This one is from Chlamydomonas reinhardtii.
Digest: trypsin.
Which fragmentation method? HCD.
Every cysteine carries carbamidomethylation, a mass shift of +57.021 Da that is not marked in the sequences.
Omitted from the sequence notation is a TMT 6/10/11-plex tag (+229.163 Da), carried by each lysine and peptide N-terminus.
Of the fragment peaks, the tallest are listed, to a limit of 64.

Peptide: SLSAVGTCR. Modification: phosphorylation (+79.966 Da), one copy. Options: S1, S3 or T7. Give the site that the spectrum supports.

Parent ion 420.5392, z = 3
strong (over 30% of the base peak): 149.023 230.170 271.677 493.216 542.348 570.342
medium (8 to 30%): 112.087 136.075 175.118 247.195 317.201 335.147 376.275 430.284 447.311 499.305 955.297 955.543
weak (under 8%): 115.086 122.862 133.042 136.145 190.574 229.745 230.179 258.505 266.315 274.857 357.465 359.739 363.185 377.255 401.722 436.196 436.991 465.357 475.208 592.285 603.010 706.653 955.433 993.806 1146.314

The modification must be on S3, not on S1, to fit b1 at 317.201 and b2 at 430.284. What is seen for y3 at 436.196, y4 at 493.216 and y5 at 592.285 fits S3 and does not fit T7. The modification is assigned to S3: SLS[Phospho]AVGTCR.

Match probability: 99%
Assigned peaks: 112.087 is Imm-R-NH3, 133.042 is Imm-C(cam), 175.118 is y1, 230.170 is intact tag, 317.201 is b1, 335.147 is y2, 430.284 is b2, 436.196 is y3, 475.208 is y4-H2O, 493.216 is y4, 499.305 is b3-H3PO4, 570.342 is b4-H3PO4, 592.285 is y5